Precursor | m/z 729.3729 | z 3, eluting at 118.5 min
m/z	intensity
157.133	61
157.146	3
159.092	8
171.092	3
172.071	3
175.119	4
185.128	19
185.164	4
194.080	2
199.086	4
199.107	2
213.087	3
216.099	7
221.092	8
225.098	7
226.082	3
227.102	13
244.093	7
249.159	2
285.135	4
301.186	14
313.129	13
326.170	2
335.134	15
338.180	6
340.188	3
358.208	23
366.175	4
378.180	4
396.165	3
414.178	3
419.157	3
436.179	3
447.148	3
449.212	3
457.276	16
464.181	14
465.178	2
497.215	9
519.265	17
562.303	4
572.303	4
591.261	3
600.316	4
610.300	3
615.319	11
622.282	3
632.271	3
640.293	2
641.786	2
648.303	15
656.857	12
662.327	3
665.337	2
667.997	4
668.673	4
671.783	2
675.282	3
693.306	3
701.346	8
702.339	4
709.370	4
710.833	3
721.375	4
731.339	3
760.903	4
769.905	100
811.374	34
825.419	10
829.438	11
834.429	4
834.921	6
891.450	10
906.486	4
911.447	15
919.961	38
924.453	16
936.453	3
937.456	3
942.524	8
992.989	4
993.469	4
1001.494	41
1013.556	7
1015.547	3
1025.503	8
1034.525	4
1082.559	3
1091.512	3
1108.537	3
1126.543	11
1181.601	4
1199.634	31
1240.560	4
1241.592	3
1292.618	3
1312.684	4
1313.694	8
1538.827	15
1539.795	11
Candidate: AIYGNEPEIGEALKEDVGPGK [0.99]
Mods: none | Elemental formula: C96H152N24O34 | Calculated mass: 2185.0903 Da | Precursor mass error: +3.0 ppm | Share of listed intensity explained: 61% | Bonds covered: 16 of 20 | Source protein: Aldo-keto reductase family 1 member A1 (AKR1A1, P14550) | Protein positions: 48-68 | Order taken from the database: A1-I2, G10-E11, P19-K21
Peak identities: a2+ (157.133), y4-NH3++ (171.092), GN internal (172.071), b2+ (185.128), EP-CO internal (199.107), NE-CO internal (216.099), YG internal (221.092), NE-H2O internal (226.082), EP internal (227.102), NE internal (244.093), y3+ (301.186), YGN internal (335.134), PEI internal (340.188), y4+ (358.208), y5+ (457.276), YGNE internal (464.181), y6+ (572.303), y12++ (600.316), b6+ (648.303), y13++ (656.857), y19+++ (667.997), y7+ (701.346), y14++ (721.375), y15-H2O++ (760.903), y15++ (769.905), y16-H2O++ (825.419), y8+ (829.438), y16++ (834.429), y17++ (891.450), y18-NH3++ (911.447), y18++ (919.961), y9+ (942.524), y19++ (1001.494), y10+ (1013.556), y12+ (1199.634)

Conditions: Sampled organism(s): Homo sapiens. Sample details: material: peripheral blood mononuclear cell nuclear extract; treatment: none (nuclear proteome); extract: nuclear extract, FASP digest; method: label-free, SAX fractionation; fraction: SAX pH 4. Fragmentation used: HCD.